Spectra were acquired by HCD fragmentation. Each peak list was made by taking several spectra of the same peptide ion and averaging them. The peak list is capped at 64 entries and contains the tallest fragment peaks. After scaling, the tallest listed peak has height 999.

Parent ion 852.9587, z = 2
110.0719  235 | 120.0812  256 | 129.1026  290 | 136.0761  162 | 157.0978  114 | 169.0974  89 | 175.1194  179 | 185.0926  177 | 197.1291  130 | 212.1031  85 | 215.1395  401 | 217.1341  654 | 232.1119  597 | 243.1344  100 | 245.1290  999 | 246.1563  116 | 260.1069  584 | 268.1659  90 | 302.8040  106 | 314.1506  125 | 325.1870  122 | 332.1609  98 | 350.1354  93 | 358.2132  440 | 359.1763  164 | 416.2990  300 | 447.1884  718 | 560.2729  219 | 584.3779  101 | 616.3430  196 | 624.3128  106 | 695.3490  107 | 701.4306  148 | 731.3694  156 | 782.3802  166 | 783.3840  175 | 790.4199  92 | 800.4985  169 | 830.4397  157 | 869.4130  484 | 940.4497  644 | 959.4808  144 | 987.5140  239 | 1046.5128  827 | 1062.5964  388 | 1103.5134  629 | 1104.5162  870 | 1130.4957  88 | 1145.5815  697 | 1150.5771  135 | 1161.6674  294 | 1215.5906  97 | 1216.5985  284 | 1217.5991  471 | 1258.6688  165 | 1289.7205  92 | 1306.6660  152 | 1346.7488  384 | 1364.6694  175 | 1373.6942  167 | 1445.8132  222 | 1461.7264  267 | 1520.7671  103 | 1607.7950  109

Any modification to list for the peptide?
Yes - carbamidomethylation on C1.

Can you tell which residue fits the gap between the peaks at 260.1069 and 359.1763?
A residue mass of 99.0684, that of valine (V), matches the observed gap of 99.0694.

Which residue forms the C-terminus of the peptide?
K, lysine.

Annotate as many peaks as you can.
120.0812 [imm. F] | 129.1026 [y1-H2O] | 232.1119 [a2] | 260.1069 [b2] | 359.1763 [b3] | 416.2990 [y3] | 701.4306 [y6] | 800.4985 [y7] | 1062.5964 [y9] | 1161.6674 [y10] | 1289.7205 [y11] | 1346.7488 [y12] | 1445.8132 [y13]

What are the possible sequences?
1. C[Carbamidomethyl]VVGQVFDVAVDLRK, probability 0.99

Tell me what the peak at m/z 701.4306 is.
Ion y6 is the peak at m/z 701.4306: the last 6 residues (AVDLRK), charge 1+.

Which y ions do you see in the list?
y3, y6, y7, y9, y10, y11, y12 and y13.

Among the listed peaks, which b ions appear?
b2 and b3.